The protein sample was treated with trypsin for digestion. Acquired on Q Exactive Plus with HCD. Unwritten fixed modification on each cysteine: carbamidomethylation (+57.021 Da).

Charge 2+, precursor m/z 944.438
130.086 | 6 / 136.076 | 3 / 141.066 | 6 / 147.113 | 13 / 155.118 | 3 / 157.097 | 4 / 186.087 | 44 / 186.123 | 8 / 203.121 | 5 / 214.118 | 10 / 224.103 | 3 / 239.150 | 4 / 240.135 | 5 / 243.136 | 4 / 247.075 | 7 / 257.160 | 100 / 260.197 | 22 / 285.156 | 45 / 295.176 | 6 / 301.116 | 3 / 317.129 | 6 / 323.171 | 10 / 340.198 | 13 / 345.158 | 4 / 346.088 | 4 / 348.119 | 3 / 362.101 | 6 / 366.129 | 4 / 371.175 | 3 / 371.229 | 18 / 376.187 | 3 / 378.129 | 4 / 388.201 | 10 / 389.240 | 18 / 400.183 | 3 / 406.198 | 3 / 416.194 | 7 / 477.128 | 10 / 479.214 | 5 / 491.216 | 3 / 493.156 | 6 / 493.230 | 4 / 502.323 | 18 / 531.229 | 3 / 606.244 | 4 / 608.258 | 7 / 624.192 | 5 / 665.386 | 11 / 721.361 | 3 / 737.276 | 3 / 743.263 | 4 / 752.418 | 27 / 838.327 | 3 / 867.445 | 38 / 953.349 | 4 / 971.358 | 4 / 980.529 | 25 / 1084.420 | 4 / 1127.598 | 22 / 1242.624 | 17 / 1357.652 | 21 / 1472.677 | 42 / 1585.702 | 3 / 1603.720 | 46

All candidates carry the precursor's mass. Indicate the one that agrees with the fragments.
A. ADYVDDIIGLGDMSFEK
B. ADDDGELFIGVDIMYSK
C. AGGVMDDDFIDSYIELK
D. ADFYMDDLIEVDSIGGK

C, peptide AGGVMDDDFIDSYIELK.

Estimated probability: 99%
Interpreted peaks: y1-NH3 130.086, immonium Y 136.076, y1 147.113, int(GV) 157.097, b3 186.087, int(GGV) 214.118, int(IE) 243.136, int(MD) 247.075, a4 257.160, y2 260.197, b4 285.156, int(GGVM) 345.158, int(DDD) 346.088, int(DSY-H2O) 348.119, int(MDD) 362.101, int(DSY) 366.129, y3-H2O 371.229, int(DFI) 376.187, int(DDF) 378.129, a5 388.201, y3 389.240, int(YIE) 406.198, b5 416.194, int(MDDD) 477.128, int(IDSY) 479.214, int(DDFI) 491.216, int(DDDF) 493.156, int(SYIE) 493.230, y4 502.323, y5 665.386, b8-H2O 743.263, y6 752.418, y7 867.445, y8 980.529, y9 1127.598, y10 1242.624, y11 1357.652, y12 1472.677, y13-H2O 1585.702, y13 1603.720